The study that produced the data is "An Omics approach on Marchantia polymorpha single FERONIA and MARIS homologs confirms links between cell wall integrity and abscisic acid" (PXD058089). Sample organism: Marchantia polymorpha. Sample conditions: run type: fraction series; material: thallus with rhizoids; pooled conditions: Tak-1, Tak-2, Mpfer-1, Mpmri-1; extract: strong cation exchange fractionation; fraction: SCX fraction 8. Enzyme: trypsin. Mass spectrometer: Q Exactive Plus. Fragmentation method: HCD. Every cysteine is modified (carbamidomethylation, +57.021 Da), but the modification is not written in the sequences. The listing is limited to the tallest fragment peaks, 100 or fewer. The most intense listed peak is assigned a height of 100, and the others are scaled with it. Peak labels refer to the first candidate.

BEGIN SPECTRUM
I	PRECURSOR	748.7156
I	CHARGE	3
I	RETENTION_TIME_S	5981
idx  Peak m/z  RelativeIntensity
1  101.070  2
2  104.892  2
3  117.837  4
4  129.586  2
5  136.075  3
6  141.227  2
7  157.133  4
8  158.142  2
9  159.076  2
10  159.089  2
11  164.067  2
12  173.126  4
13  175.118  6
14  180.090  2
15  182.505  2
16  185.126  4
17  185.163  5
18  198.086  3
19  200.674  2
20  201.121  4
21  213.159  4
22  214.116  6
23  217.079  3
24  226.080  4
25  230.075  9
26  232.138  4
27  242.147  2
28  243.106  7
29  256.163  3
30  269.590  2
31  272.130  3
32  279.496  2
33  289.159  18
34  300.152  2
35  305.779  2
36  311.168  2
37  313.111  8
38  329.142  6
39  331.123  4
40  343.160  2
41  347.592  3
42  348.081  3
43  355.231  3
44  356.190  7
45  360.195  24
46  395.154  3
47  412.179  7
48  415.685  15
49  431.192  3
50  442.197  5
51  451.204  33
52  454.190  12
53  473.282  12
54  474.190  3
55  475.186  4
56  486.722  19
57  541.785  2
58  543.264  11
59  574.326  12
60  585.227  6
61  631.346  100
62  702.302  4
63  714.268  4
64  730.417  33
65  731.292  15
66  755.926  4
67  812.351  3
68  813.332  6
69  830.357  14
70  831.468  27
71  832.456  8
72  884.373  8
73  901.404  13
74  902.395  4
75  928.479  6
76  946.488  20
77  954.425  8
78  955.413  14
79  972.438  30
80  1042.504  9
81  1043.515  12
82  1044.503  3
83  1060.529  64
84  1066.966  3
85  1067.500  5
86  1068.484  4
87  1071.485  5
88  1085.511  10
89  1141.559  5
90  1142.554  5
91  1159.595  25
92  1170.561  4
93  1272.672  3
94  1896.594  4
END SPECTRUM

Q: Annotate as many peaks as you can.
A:
175.12,y1
232.14,y2
289.16,y3
360.20,y4
473.28,y5
574.33,y6
631.35,y7
730.42,y8
831.47,y9
946.49,y10
1060.53,y11
1159.60,y12
1272.67,y13
243.11,b2
356.19,b3
731.29,b6
830.36,b7
901.40,b8
972.44,b9
1085.51,b10
272.13,y3-NH3
928.48,y10-H2O
226.08,b2-NH3
454.19,b4-NH3
585.23,b5-NH3
714.27,b6-NH3
812.35,b7-H2O
813.33,b7-NH3
884.37,b8-NH3
954.43,b9-H2O
955.41,b9-NH3
1067.50,b10-H2O
1068.48,b10-NH3
101.07,a1
157.13,int AL-CO
159.08,int GT
173.13,int TV-CO
185.13,int AL
185.16,int LV-CO
201.12,int TV
213.16,int LV
214.12,int VN
217.08,int DT
230.08,int ND
242.15,int VAA
256.16,int AAL
300.15,int EVA
313.11,int NDT-H2O
329.14,int VND
331.12,int NDT
343.16,int NLD
355.23,int VAAL
431.19,int MEVA

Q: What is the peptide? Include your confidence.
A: QNLDMEVAALVNDTVGTLAGGR (confidence 99%)